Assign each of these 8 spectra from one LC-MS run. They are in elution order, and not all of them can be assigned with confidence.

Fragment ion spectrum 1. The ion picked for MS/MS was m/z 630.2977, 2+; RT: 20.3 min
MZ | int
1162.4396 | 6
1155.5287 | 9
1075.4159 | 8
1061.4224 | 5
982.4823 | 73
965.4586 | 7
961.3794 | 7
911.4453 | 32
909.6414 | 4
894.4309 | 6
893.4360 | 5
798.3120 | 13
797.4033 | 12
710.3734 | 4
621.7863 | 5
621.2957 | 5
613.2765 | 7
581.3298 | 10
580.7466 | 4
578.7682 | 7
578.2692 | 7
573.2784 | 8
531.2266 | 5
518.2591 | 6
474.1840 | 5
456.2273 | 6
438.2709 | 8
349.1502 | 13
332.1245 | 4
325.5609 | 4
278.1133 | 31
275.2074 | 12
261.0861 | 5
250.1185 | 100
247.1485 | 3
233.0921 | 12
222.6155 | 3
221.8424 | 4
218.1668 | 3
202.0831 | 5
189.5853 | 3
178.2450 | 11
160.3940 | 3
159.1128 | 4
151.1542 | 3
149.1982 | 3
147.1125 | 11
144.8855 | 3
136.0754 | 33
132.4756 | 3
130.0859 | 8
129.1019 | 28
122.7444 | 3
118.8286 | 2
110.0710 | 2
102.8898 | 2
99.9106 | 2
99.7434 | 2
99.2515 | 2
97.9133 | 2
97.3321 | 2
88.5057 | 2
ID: NYANSEE[+14.0157]YKK
Assignment confidence: 0.85
Other candidates: other, 0.15
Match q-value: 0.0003 | Order not shown by the fragments: none
Fragment ions:
- y1-H2O, 129.10
- y1-NH3, 130.09
- imm Y, 136.08
- y1, 147.11
- int(NS), 202.08
- a2, 250.12
- b2-NH3, 261.09
- y2, 275.21
- b2, 278.11
- b3-NH3, 332.12
- b3, 349.15
- y3, 438.27
- y7(2+), 456.23
- int(NSEE[+14.0157]), 474.18
- y9(2+), 573.28
- y4, 581.33
- precursor-H2O(2+), 621.30
- precursor-NH3(2+), 621.79
- y5, 710.37
- y6, 797.40
- y7-H2O, 893.44
- y7, 911.45
- y8-NH3, 965.46
- y8, 982.48

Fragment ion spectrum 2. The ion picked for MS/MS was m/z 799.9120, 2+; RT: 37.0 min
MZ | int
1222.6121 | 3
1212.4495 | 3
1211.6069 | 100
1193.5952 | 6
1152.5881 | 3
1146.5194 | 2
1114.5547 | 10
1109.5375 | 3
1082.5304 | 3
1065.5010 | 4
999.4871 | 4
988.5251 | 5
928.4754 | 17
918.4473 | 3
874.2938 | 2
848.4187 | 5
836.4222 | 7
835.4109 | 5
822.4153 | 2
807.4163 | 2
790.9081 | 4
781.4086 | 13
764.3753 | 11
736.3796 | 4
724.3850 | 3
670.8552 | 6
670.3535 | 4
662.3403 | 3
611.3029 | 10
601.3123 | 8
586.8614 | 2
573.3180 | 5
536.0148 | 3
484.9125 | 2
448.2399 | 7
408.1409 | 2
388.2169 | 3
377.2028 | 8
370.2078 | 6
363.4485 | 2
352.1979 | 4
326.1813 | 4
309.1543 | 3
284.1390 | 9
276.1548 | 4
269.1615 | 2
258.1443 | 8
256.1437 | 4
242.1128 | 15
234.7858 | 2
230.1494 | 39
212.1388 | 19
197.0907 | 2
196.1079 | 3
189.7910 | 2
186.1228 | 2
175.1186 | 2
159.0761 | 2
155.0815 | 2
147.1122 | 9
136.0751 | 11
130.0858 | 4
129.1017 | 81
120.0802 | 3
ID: GTTKPWFGLYATEK
Assignment confidence: 0.75
Other candidates: other, 0.25
Fragment ions:
- imm F, 120.08
- y1-H2O, 129.10
- y1-NH3, 130.09
- imm Y, 136.08
- y1, 147.11
- b2, 159.08
- int(TK-H2O), 212.14
- int(TK), 230.15
- b3-H2O, 242.11
- int(PW-CO), 256.14
- y2-H2O, 258.14
- y2, 276.15
- int(PW), 284.14
- b4-H2O, 370.21
- y3, 377.20
- b4, 388.22
- y4, 448.24
- int(PWFGL), 601.31
- y5, 611.30
- b12(2+), 662.34
- y11(2+), 670.35
- y11(2+) isotope, 670.86
- y6, 724.39
- y7-NH3, 764.38
- y7, 781.41
- precursor-H2O(2+), 790.91
- y8, 928.48
- b9, 988.53
- y9, 1114.55
- y10-H2O, 1193.60
- y10, 1211.61
- b11, 1222.61

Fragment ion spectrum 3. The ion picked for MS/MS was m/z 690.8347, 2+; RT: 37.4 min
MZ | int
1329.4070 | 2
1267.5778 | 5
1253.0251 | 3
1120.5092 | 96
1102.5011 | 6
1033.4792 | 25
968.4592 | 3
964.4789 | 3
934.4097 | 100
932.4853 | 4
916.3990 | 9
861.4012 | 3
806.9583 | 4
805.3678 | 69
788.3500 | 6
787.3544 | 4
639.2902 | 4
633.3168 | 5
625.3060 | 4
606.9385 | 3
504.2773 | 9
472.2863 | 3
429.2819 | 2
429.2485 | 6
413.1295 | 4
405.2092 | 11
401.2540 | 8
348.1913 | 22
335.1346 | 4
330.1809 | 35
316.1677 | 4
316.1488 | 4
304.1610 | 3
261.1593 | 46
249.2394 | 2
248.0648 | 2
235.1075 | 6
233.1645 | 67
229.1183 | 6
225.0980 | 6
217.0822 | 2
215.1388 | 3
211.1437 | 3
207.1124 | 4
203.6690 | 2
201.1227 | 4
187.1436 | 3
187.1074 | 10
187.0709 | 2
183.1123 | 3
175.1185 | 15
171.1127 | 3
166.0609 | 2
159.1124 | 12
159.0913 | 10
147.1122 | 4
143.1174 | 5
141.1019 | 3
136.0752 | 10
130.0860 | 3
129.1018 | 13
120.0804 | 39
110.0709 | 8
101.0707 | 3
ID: LFSVEN[+0.9840]GEVTER
Assignment confidence: 0.95
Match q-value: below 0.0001 | Protein match: DNA replication and repair protein RecF (recF, A0A0S3UIG7) | Order not shown by the fragments: N6-G7
Fragment ions:
- imm F, 120.08
- int(SV-CO), 159.11
- y1, 175.12
- int(VT-H2O), 183.11
- int(GE), 187.07
- int(SV), 187.11
- int(VT), 201.12
- int(FS-CO), 207.11
- int(VE), 229.12
- a2, 233.16
- int(FS), 235.11
- b2, 261.16
- y2, 304.16
- int(SVE), 316.15
- b3-H2O, 330.18
- b3, 348.19
- y3, 405.21
- b4-H2O, 429.25
- y4, 504.28
- y5, 633.32
- y7-H2O, 787.35
- y7, 805.37
- y8-H2O, 916.40
- y8, 934.41
- y9, 1033.48
- y10-H2O, 1102.50
- y10, 1120.51
- y11, 1267.58

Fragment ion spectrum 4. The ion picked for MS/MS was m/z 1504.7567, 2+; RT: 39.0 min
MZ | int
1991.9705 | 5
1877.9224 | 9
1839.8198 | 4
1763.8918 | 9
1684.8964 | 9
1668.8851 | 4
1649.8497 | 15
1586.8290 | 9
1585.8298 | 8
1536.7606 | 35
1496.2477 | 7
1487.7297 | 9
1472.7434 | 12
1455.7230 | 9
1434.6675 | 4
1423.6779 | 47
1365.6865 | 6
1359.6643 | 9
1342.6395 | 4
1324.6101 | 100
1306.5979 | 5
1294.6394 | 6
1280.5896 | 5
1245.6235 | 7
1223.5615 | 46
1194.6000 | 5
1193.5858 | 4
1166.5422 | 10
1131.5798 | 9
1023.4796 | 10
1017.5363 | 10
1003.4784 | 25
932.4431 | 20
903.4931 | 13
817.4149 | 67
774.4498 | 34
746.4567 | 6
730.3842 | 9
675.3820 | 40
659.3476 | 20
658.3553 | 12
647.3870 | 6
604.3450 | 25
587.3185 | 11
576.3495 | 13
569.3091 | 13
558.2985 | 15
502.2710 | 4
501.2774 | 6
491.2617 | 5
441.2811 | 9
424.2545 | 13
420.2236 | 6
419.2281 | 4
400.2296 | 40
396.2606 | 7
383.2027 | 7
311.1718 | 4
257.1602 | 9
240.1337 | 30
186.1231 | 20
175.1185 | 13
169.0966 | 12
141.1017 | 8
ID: [+57.0215]-ALAKYAVENNNNLLVTGYADSATGTPQR
Assignment confidence: 0.45
Other candidates: ALAK[+57.0215]YAVENNNNLLVTGYADSATGTPQR, 0.30; other, 0.25
These differ only in where the modification sits.
Fragment ions for the first candidate:
- y1, 175.12
- y3-NH3, 383.20
- y3, 400.23
- b4-NH3, 424.25
- b4, 441.28
- y4, 501.28
- y5, 558.30
- a5, 576.35
- b5-NH3, 587.32
- b5, 604.35
- a6, 647.39
- b6-NH3, 658.36
- y6, 659.35
- b6, 675.38
- y7, 730.38
- a7, 746.46
- b7, 774.45
- y8, 817.41
- b8, 903.49
- y9, 932.44
- y10, 1003.48
- b9, 1017.54
- b10, 1131.58
- y11, 1166.54
- y12, 1223.56
- b11, 1245.62
- y13-H2O, 1306.60
- y13, 1324.61
- b12-NH3, 1342.64
- b12, 1359.66
- y14, 1423.68
- b13-NH3, 1455.72
- b13, 1472.74
- precursor-NH3(2+), 1496.25
- y15, 1536.76
- b14, 1585.83
- b14 isotope, 1586.83
- y16, 1649.85
- b15, 1684.90
- y17, 1763.89
- y18, 1877.92
- y19, 1991.97

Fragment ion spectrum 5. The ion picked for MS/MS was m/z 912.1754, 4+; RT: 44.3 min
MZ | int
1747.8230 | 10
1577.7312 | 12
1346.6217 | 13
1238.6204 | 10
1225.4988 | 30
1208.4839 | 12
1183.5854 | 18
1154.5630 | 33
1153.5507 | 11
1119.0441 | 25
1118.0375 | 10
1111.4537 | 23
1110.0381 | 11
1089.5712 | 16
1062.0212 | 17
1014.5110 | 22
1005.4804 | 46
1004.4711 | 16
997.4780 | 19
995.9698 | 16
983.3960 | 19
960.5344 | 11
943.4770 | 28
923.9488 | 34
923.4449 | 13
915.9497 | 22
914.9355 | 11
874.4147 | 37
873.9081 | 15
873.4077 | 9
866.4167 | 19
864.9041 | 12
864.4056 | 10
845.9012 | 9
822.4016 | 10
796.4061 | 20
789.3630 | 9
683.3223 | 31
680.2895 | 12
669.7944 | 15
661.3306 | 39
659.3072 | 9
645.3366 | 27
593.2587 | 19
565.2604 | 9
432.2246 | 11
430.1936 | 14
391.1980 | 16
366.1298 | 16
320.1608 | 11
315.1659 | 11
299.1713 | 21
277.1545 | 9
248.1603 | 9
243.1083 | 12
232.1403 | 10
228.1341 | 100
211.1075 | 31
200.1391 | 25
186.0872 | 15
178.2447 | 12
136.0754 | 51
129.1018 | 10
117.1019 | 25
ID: VQSDYSSTDAGNLANLYVGLC[+57.0215]YAHQEKPNW[+15.9949]TK
Assignment confidence: 0.70
Other candidates: other, 0.30
Fragment ions:
- y1-H2O, 129.10
- imm Y, 136.08
- int(AN), 186.09
- a2, 200.14
- b2-NH3, 211.11
- b2, 228.13
- int(AGN), 243.11
- y2, 248.16
- int(LY), 277.15
- int(NLA), 299.17
- b3, 315.17
- int(YVG), 320.16
- int(SDY), 366.13
- int(NLY), 391.20
- b4, 430.19
- y3-H2O, 432.22
- a5, 565.26
- b5, 593.26
- y5, 661.33
- b6, 680.29
- y12(2+), 789.36
- y13(2+), 845.90
- y14(2+), 874.41
- y15-H2O(2+), 914.94
- y15(2+), 923.95
- b9, 983.40
- y16(2+), 1005.48
- y17(2+), 1062.02
- y18-H2O(2+), 1110.04
- b11, 1111.45
- y18(2+), 1119.04
- y19(2+), 1154.56
- y9, 1183.59
- b12, 1225.50
- y14, 1747.82

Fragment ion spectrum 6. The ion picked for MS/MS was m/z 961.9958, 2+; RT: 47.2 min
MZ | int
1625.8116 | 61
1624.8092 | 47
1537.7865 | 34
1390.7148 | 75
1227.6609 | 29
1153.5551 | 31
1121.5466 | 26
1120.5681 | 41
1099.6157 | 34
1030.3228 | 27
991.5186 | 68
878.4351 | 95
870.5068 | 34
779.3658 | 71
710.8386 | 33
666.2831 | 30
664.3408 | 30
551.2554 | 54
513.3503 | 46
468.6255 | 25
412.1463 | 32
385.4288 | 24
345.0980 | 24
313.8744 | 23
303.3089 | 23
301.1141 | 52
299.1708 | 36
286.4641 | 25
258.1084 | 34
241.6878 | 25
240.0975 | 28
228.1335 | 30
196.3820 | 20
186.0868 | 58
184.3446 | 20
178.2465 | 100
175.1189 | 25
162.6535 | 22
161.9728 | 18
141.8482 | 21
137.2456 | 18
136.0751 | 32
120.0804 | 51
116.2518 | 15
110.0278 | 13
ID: NAISFYEEVLEDK[+14.0157]PVR
Assignment confidence: 0.60
Other candidates: NAISFYEEVLE[+14.0157]DKPVR, 0.20; NAISFYEEVLED[+14.0157]KPVR, 0.05; other, 0.15
These differ only in where the modification sits.
Fragment ions for the first candidate:
- imm F, 120.08
- imm Y, 136.08
- y1, 175.12
- b2, 186.09
- b3, 299.17
- y4, 513.35
- y7, 870.51
- y10, 1227.66
- y11, 1390.71
- y12, 1537.79
- y13, 1624.81
- y13 isotope, 1625.81

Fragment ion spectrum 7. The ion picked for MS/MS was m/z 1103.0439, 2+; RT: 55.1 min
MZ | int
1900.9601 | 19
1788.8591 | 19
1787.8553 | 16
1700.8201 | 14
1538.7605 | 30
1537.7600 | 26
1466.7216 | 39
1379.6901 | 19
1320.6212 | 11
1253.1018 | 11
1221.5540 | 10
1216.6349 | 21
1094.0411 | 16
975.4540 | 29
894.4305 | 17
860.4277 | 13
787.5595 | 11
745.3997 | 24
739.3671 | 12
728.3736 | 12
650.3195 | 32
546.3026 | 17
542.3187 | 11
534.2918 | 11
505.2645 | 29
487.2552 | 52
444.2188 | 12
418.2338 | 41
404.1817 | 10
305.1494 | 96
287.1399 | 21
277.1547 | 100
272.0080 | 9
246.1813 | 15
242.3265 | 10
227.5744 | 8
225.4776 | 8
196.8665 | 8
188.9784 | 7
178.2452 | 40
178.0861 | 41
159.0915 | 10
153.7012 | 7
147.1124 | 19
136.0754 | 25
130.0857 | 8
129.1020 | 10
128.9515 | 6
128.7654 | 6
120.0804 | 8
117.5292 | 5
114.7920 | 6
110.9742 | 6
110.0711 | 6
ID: [+42.0106]-YVLSYASYIKDDQAGGWVK
Assignment confidence: 0.90
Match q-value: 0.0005 | Protein match: Lipocalin-like domain-containing protein (CUB97_06975, A0A2M8M9W2) | Order not shown by the fragments: Y1-V2, I9-K10, Q13-A14, G15-W17
Fragment ions:
- y1-H2O, 129.10
- y1-NH3, 130.09
- imm Y, 136.08
- y1, 147.11
- imm W, 159.09
- a1, 178.09
- y2, 246.18
- a2, 277.15
- b2-H2O, 287.14
- b2, 305.15
- b3, 418.23
- b4-H2O, 487.26
- b4, 505.26
- y5, 546.30
- b5-H2O, 650.32
- y7-NH3, 728.37
- b6, 739.37
- y7, 745.40
- y8, 860.43
- y16(2+), 894.43
- y9, 975.45
- precursor-H2O(2+), 1094.04
- y11, 1216.63
- y12, 1379.69
- y13, 1466.72
- y14, 1537.76
- y14 isotope, 1538.76
- y15, 1700.82
- y16, 1787.86
- y16 isotope, 1788.86
- y17, 1900.96

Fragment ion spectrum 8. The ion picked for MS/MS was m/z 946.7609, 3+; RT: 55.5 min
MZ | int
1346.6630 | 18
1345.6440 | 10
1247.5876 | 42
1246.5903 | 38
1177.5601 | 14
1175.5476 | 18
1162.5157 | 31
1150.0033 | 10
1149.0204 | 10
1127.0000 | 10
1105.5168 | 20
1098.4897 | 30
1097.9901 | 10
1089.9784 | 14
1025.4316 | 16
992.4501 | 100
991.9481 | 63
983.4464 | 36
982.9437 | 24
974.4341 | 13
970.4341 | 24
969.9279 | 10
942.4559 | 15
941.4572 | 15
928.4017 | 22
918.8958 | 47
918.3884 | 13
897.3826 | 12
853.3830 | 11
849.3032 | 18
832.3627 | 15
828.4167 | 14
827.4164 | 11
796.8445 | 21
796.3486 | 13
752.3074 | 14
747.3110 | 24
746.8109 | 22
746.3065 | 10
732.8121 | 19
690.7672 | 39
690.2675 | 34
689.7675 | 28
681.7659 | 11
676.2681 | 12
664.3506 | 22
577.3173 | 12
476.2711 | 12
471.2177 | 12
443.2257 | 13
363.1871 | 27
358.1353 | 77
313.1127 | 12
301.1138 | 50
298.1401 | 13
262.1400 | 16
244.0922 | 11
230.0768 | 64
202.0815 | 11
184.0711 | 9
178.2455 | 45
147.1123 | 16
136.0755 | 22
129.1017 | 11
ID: NDAGIATPDPGAM[+15.9949]ELVAAYNYSTLTDK + an aluminium ion in place of three protons (+23.958 Da) (site open)
Assignment confidence: 0.55
Other candidates: NDAGIATPDP[+15.9949]GAMELVAAYNYSTLTDK and an aluminium ion in place of three protons (+23.958 Da), position not fixed by the fragments, 0.35
These differ only in where the modification sits.
Fragment ions for the first candidate:
- y1-H2O, 129.10
- imm Y, 136.08
- y1, 147.11
- a2, 202.08
- b2, 230.08
- int(DAG), 244.09
- y2, 262.14
- b3, 301.11
- b4, 358.14
- y3, 363.19
- a5, 443.23
- b5, 471.22
- y4, 476.27
- y5, 577.32
- y6, 664.35
- y7, 827.42
- y8, 941.46
- y8 isotope, 942.46
- y18-H2O(2+), 983.45
- y18(2+), 992.45
- y20-NH3(2+), 1089.98
- y20(2+), 1098.49
- y21(2+), 1149.02
- y10, 1175.55
- y11, 1246.59
- y11 isotope, 1247.59

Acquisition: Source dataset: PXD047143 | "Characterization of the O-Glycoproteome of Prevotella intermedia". The sample was taken from Prevotella intermedia ATCC 25611 = DSM 20706. The sample: strain: ATCC 25611. Digestion was done with trypsin. Instrument | Orbitrap Fusion Lumos.